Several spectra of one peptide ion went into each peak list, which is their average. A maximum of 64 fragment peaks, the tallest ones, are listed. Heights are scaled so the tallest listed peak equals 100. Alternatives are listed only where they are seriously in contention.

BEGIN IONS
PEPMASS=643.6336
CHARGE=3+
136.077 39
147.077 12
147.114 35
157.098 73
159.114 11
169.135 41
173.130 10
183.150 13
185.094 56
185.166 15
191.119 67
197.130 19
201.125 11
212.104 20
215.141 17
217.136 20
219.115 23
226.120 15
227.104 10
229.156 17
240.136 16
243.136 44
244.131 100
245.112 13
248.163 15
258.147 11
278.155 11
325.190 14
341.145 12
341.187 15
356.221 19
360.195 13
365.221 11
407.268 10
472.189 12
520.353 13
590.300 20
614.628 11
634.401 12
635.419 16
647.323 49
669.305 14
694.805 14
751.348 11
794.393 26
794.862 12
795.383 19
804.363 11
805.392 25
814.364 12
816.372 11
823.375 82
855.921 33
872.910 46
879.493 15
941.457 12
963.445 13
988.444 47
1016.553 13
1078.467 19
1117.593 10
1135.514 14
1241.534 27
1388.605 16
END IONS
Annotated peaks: {"136.077": "imm(Y)", "147.114": "y1", "157.098": "a2", "169.135": "int. PV-CO", "173.130": "int. SL-CO", "185.094": "b2", "197.130": "int. PV", "201.125": "int. SL", "212.104": "int. PN", "226.120": "int. VGS-H2O", "240.136": "int. GSL-H2O", "244.131": "int. VGS", "258.147": "int. GSL", "278.155": "y2", "341.187": "b4", "590.300": "y5", "614.628": "y16+++", "647.323": "y6", "694.805": "y11++", "751.348": "y12++", "794.393": "y7", "794.862": "y13++", "814.364": "y14-H2O++", "823.375": "y14++", "872.910": "y15++", "941.457": "y8", "988.444": "b9", "1078.467": "y9", "1135.514": "b10", "1241.534": "y10", "1388.605": "y11"}
What it could be:
#1 SPVGSLFYDFFGPNTMK and a sodium ion in place of a proton (+21.982 Da), position not fixed by the fragments: very strong, 99%
Organism: Escherichia coli

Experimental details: The sample derives from Escherichia coli. For these spectra the fragmentation method was HCD.